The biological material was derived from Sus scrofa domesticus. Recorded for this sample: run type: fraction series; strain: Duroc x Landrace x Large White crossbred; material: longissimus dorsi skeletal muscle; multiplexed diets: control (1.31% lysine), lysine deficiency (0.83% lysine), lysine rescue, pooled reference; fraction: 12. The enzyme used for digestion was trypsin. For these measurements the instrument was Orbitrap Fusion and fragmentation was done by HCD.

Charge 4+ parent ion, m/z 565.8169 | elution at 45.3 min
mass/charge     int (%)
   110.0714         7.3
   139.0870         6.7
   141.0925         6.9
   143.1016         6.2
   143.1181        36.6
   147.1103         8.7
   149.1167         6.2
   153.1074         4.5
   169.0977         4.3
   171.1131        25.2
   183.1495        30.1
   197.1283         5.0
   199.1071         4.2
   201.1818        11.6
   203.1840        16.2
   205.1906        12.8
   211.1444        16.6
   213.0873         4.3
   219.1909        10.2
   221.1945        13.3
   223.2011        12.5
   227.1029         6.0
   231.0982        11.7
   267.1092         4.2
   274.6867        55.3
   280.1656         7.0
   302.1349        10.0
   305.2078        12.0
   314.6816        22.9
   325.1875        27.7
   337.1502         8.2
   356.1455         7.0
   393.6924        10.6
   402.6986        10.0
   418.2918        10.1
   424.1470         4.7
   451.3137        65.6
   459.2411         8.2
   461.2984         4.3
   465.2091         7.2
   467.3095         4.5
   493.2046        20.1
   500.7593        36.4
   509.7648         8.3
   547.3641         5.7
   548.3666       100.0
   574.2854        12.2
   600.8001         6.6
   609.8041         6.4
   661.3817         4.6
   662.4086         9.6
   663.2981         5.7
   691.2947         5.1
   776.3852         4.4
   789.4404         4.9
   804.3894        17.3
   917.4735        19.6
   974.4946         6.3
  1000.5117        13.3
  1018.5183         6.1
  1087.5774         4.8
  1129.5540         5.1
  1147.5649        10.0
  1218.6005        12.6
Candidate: VAPEEHPTLLTEAPLNPK[iTRAQ8plex] (probable)
Modified residues: an iTRAQ 8-plex tag on K18 | Elemental formula: C95[13C]7H166N25[15N]O31 | Calculated monoisotopic mass: 2259.2418 Da | Precursor error: -1.4 ppm | Bonds covered: 7 of 17 | Residues whose order the peaks leave open: V1-A2, P3-H6, P7-L9, T11-L15
Ions assigned: [(110.0714, "immonium H"), (143.1181, "a2"), (171.1131, "b2"), (274.6867, "y2++"), (302.1349, "int. TEA"), (305.2078, "cleaved tag"), (356.1455, "int. PEE"), (451.3137, "y1"), (465.2091, "int. EHPT"), (548.3666, "y2"), (662.4086, "y3"), (663.2981, "b6"), (691.2947, "int. PEEHPT"), (974.4946, "b9"), (1087.5774, "b10")]